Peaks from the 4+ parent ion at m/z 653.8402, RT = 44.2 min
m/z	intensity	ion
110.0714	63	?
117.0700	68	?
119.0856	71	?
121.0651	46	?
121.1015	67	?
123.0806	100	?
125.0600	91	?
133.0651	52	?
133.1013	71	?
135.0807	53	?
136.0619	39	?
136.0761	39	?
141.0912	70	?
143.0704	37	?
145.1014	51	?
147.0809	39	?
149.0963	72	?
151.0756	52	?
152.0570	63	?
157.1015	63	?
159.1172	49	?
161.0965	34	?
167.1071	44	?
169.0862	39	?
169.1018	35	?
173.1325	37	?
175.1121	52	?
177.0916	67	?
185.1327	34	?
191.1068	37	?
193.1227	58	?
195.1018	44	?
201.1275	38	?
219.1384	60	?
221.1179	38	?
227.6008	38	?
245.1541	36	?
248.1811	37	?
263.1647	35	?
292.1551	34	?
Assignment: not identified

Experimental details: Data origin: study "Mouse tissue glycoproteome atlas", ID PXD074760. The sample was obtained from Mus musculus. RIPA lysis, acetone precipitation, reduction/alkylation, trypsin digestion, TMT11plex labelling per tissue (5 male, 5 female, pooled reference), ZIC-HILIC glycopeptide enrichment; nanoLC on Aurora column, Orbitrap Exploris 240, positive DDA, stepped HCD for glycopeptides. Sample conditions: strain: C57BL/6N; material: small intestine; extract: glycopeptide enriched (ZIC-HILIC); sex: 5 male and 5 female mice plus pooled reference in one TMT set. The protease used was trypsin. Run on Orbitrap Exploris 240, fragmented with HCD.